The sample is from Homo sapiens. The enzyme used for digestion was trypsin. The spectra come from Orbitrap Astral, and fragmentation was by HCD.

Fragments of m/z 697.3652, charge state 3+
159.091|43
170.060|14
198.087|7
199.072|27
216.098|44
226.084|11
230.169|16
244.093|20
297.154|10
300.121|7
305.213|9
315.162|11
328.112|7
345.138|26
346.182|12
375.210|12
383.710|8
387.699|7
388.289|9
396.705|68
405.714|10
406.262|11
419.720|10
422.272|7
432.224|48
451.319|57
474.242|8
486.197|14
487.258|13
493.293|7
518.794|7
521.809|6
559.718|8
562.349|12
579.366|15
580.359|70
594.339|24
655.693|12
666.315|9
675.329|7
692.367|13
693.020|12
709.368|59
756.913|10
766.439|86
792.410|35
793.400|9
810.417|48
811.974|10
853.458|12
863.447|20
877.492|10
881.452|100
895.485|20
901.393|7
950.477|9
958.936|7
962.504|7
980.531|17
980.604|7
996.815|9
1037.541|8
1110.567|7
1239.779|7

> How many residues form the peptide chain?
13 residues in total.

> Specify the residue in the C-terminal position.
K (lysine).

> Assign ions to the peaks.
451.319 = y1, 580.359 = y2, 766.439 = y3, 895.485 = y4, 1110.567 = y6, 406.262 = b1, 493.293 = b2, 594.339 = b3, 709.368 = b4, 810.417 = b5, 881.452 = b6, 980.531 = b7, 562.349 = y2-H2O, 375.210 = y3-NH3++, 792.410 = b5-H2O, 863.447 = b6-H2O, 962.504 = b7-H2O, 853.458 = a6, 198.087 = TN-H2O internal, 216.098 = TN internal, 244.093 = NE internal, 345.138 = TNE internal, 159.091 = imm(W), 305.213 = whole tag

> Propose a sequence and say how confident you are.
[TMTpro]-TSTDTAVTNEWEK[TMTpro]
Certainty: 99%

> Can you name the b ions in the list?
b1, b2, b3, b4, b5, b6 and b7.

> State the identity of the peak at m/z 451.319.
The ion y1 gives the peak at m/z 451.319; it corresponds to the last residue (K), charge 1+.

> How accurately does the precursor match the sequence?
By calculation the m/z is 697.3681, which means an error of -4.2 ppm.